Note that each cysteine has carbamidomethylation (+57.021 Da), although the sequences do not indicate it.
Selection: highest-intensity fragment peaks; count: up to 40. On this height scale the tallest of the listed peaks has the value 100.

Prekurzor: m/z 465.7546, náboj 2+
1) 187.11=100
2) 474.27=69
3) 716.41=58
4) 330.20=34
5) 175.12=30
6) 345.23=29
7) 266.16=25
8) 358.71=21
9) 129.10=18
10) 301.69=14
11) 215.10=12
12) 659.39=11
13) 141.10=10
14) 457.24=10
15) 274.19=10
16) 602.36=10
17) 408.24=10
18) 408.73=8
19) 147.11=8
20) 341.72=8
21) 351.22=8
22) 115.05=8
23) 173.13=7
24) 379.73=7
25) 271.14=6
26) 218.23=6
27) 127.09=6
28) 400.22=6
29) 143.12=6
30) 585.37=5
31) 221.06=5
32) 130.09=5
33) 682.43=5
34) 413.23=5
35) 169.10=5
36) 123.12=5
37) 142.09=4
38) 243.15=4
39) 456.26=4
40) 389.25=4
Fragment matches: {"y1": 175.12, "a2": 187.11, "b2": 215.10, "y2": 274.19, "y3": 345.23, "y5++": 358.71, "y6++": 408.24, "y4-H2O": 456.26, "b3": 457.24, "y4": 474.27, "y5": 716.41}
Proposed sequence: DVK(gg)EAVR, confident
Modifications: a diglycine remnant of ubiquitin on K3 | Chemical formula: C38H67N13O14 | Cleavages seen: 6 of 6 | Protein: Condensin complex subunit 3 (NCAPG, Q9BPX3) | Residues: 219-225

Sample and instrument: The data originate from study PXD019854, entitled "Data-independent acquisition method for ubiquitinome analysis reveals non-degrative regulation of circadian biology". Biological source: Homo sapiens. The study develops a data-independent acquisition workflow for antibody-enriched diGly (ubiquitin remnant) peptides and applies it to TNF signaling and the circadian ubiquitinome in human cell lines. Recorded for this sample: strain: U2OS; material: cells; treatment: MG132 (proteasome inhibitor); dose: 10 µM; time: 4 h; medium: DMEM with 10% fetal bovine serum; extract: diGly (K-ε-GG) antibody enrichment; fraction: pool P2. The digestion used trypsin. Instrument: Q Exactive (fragmentation by HCD).